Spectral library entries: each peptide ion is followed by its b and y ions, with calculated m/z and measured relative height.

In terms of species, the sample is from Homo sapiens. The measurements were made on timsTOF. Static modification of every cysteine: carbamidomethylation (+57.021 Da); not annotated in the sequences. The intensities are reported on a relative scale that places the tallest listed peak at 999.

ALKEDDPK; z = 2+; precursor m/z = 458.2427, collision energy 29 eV
244.1656	999	y2+
359.1925	518	y3+
442.2660	618	b4+
474.2195	525	y4+
557.2930	259	b5+
603.2620	280	y5+
672.3199	913	b6+
731.3570	597	y6+
769.3727	589	b7+
844.4411	216	y7+

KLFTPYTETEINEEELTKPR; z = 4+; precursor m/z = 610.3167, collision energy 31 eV
272.1717	465	y2+
490.3024	630	b4+
501.3144	691	y4+
558.2882	807	y9++
587.3552	506	b5+
614.3984	835	y5+
614.8303	664	y10++
679.3515	999	y11++
729.8754	547	y12++
750.4185	75	b6+
851.4662	185	b7+
872.4836	123	y7+

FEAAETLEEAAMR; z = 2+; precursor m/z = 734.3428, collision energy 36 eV
277.1183	283	b2+
306.1594	214	y2+
348.1554	719	b3+
377.1966	334	y3+
419.1925	308	b4+
448.2337	200	y4+
548.2351	334	b5+
577.2762	585	y5+
649.2828	223	b6+
706.3188	999	y6+
762.3668	360	b7+
819.4029	454	y7+
891.4094	131	b8+
920.4506	391	y8+
1049.4932	205	y9+
1120.5303	177	y10+
1191.5674	283	y11+
1320.6100	71	y12+